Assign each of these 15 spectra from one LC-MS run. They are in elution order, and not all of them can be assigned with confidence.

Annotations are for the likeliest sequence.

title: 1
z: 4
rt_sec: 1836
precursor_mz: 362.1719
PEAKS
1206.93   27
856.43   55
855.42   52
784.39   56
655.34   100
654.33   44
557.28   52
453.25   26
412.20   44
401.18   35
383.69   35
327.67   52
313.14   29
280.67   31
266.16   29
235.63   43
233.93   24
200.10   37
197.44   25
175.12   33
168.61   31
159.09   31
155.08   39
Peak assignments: 159.09 (imm W) | 175.12 (y1) | 235.63 (y4(2+)) | 327.67 (y6(2+)) | 412.20 (y7-NH3(2+)) | 557.28 (y5) | 654.33 (y6)
Candidate: ANHEGPWPSHGTR
Match confidence: good

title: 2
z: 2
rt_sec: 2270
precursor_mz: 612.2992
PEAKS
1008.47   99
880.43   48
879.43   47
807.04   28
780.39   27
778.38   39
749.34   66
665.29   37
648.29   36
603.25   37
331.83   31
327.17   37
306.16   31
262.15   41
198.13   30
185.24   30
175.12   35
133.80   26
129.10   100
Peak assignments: 175.12 (y1) | 306.16 (y2) | 327.17 (b3-H2O) | 665.29 (y5) | 778.38 (y6) | 879.43 (y7) | 880.43 (y7 iso1) | 1008.47 (y8)
Candidate: SKETLTEEMR
Match confidence: firm

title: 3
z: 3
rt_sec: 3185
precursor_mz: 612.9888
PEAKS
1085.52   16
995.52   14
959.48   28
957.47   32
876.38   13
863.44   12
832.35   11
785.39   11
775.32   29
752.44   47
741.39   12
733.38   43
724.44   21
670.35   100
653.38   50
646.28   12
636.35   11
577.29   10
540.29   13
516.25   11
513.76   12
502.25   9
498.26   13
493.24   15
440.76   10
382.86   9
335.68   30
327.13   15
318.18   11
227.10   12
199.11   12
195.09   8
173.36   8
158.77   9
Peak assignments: 199.11 (internal TP) | 318.18 (b6-H2O(2+)) | 335.68 (y6(2+)) | 440.76 (b8(2+)) | 498.26 (b9(2+)) | 540.29 (b5) | 636.35 (b6-NH3) | 653.38 (b6) | 670.35 (y6) | 724.44 (a7) | 741.39 (y7) | 752.44 (b7) | 957.47 (y9) | 995.52 (b9) | 1085.52 (y10)
Candidate: QRPASLVQDTAPAETPR
Match confidence: good
Likely co-fragmented peptide: RETDGSETPEPFAAEAK (3+), giving 646.28 (b6) | 733.38 (y7) | 775.32 (b7) | 959.48 (y9)

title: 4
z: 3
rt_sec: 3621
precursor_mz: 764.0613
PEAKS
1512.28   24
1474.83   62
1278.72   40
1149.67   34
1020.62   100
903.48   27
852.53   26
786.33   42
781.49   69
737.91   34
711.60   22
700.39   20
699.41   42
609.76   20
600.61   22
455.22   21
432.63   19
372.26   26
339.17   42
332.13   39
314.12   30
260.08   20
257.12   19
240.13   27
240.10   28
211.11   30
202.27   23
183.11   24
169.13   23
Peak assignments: 211.11 (b2-H2O) | 240.13 (internal PAA) | 257.12 (internal QQ) | 314.12 (internal PSM(+15.99)-H2O) | 332.13 (internal PSM(+15.99)) | 339.17 (b3-H2O) | 372.26 (y3) | 455.22 (internal PVEE) | 737.91 (y14(2+)) | 781.49 (y7) | 852.53 (y8) | 903.48 (y17(2+)) | 1020.62 (y10) | 1149.67 (y11) | 1278.72 (y12) | 1474.83 (y14)
Candidate: EVQQPSM(+15.99)PVEEPAAPAQLPKK
Match confidence: good

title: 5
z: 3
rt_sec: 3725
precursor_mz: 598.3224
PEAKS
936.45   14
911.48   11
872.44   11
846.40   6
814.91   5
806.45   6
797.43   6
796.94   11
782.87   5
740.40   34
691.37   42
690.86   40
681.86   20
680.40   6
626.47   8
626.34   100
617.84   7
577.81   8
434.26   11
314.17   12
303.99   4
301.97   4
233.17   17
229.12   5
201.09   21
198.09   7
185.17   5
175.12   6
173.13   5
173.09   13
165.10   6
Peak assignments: 173.09 (a2) | 175.12 (y1) | 201.09 (b2) | 314.17 (b3) | 434.26 (y8(2+)) | 577.81 (y11(2+)) | 617.84 (y12-NH3(2+)) | 626.34 (y12(2+)) | 681.86 (y13-H2O(2+)) | 690.86 (y13(2+)) | 691.37 (y13(2+) iso1) | 740.40 (y14(2+)) | 796.94 (y15(2+))
Candidate: EALVEPASESPRPALAR
Match confidence: good

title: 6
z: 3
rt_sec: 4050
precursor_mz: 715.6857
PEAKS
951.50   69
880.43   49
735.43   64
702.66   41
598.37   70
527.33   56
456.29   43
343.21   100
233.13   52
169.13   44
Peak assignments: 343.21 (y3) | 456.29 (y4) | 527.33 (y5) | 598.37 (y6) | 735.43 (y7) | 880.43 (y16(2+)) | 951.50 (y9)
Candidate: KQEFMSDTNLSEHAAIPAR
Match confidence: good

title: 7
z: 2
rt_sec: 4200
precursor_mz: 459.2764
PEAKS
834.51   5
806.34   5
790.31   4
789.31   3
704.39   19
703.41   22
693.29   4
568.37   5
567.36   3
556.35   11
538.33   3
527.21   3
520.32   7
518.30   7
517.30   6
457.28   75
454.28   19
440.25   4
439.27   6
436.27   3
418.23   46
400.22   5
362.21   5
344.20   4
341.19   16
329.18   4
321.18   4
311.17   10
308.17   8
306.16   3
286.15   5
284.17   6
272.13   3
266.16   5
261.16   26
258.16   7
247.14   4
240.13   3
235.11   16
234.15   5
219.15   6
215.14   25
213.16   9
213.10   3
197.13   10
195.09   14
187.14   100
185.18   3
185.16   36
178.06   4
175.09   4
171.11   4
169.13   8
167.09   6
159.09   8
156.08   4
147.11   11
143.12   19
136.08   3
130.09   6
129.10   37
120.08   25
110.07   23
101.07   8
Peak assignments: 120.08 (imm F) | 129.10 (y1-H2O) | 130.09 (y1-NH3) | 147.11 (y1) | 187.14 (a2) | 197.13 (b2-H2O) | 215.14 (b2) | 219.15 (internal FV-CO) | 247.14 (internal FV) | 261.16 (y2) | 311.17 (internal PVN) | 344.20 (b3-H2O) | 362.21 (b3) | 439.27 (y4-H2O) | 440.25 (y4-NH3) | 457.28 (y4) | 703.41 (y6)
Candidate: TLFVPVNK
Match confidence: firm

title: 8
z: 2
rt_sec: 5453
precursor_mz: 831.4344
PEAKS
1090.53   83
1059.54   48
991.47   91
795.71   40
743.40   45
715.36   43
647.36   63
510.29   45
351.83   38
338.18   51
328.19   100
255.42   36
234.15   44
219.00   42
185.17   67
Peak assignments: 185.17 (a2) | 234.15 (y2) | 328.19 (b3) | 510.29 (y4) | 647.36 (y5) | 743.40 (y6-NH3) | 1059.54 (y9)
Candidate: VLDFQNNAIHYLSK
Match confidence: good

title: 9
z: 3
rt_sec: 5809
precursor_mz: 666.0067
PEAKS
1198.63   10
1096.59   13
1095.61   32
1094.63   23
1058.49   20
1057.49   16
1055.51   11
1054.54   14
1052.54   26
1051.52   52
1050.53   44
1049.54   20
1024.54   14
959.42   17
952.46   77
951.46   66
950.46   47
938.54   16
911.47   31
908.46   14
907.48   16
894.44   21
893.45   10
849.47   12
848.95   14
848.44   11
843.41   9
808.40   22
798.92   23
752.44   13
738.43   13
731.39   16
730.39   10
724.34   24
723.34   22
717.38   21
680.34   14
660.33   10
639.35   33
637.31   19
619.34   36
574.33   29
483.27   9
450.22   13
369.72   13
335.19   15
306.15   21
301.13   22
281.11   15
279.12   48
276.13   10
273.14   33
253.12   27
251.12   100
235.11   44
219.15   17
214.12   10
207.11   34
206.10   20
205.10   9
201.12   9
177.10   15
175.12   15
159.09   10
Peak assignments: 159.09 (imm W) | 175.12 (y1) | 273.14 (a2) | 301.13 (b2) | 369.72 (y6(2+)) | 660.33 (precursor-NH3(3+)) | 717.38 (y13(2+)) | 738.43 (y6) | 798.92 (y14(2+)) | 848.44 (y15(2+)) | 848.95 (y15(2+) iso1) | 938.54 (y8) | 959.42 (b8) | 1094.63 (y10)
Candidate: NWVYSHDGVSLHELLAR
Match confidence: firm

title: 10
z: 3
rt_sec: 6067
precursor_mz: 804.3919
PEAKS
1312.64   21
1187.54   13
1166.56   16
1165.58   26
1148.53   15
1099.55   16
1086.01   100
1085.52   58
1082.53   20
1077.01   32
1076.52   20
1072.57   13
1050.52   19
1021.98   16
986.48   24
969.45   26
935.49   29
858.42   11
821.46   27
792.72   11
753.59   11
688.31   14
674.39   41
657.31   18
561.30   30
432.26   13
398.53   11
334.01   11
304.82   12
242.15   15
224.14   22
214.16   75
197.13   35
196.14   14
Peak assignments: 214.16 (a2) | 224.14 (b2-H2O) | 242.15 (b2) | 432.26 (y3) | 561.30 (y4) | 674.39 (y5) | 688.31 (internal PFRGDD) | 821.46 (y6) | 935.49 (y7) | 969.45 (b9-NH3) | 986.48 (b9) | 1050.52 (y8) | 1076.52 (y18-H2O(2+)) | 1077.01 (y18-NH3(2+)) | 1082.53 (b10-NH3) | 1085.52 (y18(2+)) | 1099.55 (b10) | 1148.53 (y9-NH3)
Candidate: QLPFRGDDGIFDDNFIEERK
Match confidence: good

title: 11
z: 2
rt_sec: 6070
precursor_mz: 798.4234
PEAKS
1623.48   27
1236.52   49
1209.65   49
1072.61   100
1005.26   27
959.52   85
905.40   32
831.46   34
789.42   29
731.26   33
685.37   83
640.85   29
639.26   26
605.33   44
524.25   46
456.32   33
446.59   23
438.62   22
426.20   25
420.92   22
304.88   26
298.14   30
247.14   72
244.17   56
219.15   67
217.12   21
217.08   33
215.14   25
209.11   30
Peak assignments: 209.11 (internal AH) | 215.14 (internal TL) | 217.08 (b2) | 298.14 (b3-H2O) | 524.25 (b5) | 605.33 (y10(2+)) | 640.85 (y11(2+)) | 789.42 (precursor-H2O(2+)) | 831.46 (y7) | 959.52 (y8) | 1072.61 (y9) | 1209.65 (y10)
Candidate: DTVAHIQEELATLR
Match confidence: good

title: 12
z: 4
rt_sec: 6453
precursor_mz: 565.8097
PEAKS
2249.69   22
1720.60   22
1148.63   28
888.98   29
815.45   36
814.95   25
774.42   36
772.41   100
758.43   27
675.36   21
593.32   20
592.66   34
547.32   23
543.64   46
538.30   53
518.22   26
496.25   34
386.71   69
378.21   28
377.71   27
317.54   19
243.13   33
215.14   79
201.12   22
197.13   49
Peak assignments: 197.13 (internal VP) | 201.12 (internal TV) | 215.14 (a2) | 243.13 (b2) | 377.71 (y6-H2O(2+)) | 386.71 (y6(2+)) | 538.30 (y4) | 543.64 (y13(3+)) | 592.66 (y14(3+)) | 675.36 (y5) | 772.41 (y6) | 814.95 (y13(2+)) | 815.45 (y13(2+) iso1)
Candidate: EILEFPIREVYVPHTVYR
Match confidence: good

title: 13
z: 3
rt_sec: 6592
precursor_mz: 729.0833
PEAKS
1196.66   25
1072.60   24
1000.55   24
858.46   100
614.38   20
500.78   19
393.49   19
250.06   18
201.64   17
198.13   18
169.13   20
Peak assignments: 500.78 (b9(2+)) | 614.38 (b5) | 858.46 (y8) | 1000.55 (b9) | 1072.60 (y10) | 1196.66 (b11-H2O)
Candidate: LLHHLSDLALTLPTDAVSIR
Match confidence: tentative

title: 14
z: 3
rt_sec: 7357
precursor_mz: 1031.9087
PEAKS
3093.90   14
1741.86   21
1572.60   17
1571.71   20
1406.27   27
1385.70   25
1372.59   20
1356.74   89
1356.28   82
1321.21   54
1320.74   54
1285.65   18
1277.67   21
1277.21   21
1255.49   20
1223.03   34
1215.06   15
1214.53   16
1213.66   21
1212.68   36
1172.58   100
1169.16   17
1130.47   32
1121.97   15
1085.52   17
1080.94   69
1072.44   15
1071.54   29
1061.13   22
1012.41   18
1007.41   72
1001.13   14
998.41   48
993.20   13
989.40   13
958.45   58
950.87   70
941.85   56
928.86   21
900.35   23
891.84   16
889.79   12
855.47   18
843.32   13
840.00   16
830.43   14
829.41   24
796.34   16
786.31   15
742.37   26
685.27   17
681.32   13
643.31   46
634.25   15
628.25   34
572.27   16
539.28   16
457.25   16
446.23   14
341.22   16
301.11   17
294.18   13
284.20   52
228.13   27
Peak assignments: 284.20 (b3) | 840.00 (y16(2+)) | 1061.13 (y20(2+)) | 1169.16 (y22(2+)) | 1212.68 (y23(2+)) | 1277.21 (y24(2+)) | 1320.74 (y25(2+))
Candidate: VALVASESTDLETVALLRPDGSAVVVVLNR
Match confidence: tentative

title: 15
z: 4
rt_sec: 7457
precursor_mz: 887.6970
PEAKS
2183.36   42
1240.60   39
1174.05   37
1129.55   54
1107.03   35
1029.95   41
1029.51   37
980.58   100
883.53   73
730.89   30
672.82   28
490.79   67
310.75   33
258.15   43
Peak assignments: 258.15 (b3) | 490.79 (y9(2+)) | 883.53 (y8) | 980.58 (y9) | 1129.55 (b20(2+))
Candidate: SLGLSDDDIVKFSEAEHWLDYFPPLAVQDLK
Match confidence: tentative

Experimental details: The sample under study is from Mus musculus. Proteins were proteolysed with trypsin. Instrument used: Orbitrap Exploris 480. Fragmentation used: HCD.